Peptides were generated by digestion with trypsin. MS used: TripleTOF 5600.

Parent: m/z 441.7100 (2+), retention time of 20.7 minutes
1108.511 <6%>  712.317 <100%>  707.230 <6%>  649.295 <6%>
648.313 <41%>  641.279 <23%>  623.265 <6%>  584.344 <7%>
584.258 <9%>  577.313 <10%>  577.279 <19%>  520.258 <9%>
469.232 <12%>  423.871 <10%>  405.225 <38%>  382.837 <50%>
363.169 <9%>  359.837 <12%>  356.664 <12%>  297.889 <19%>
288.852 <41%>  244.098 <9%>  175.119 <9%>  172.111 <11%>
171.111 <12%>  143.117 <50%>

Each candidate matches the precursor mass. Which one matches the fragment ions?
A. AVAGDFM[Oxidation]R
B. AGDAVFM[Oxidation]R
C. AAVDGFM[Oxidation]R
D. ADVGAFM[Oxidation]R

Option: A; peptide: AVAGDFM[Oxidation]R. Number of matched b and y ions: 7 for A, 2 for B, 3 for C and 2 for D.

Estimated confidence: very high, 99%
Identified fragments: 175.119 is y1 | 469.232 is y3 | 584.258 is y4 | 641.279 is y5 | 712.317 is y6 | 356.664 is y6++ | 171.111 is b2 | 520.258 is y4-CH4SO | 577.279 is y5-CH4SO | 623.265 is y5-H2O | 143.117 is a2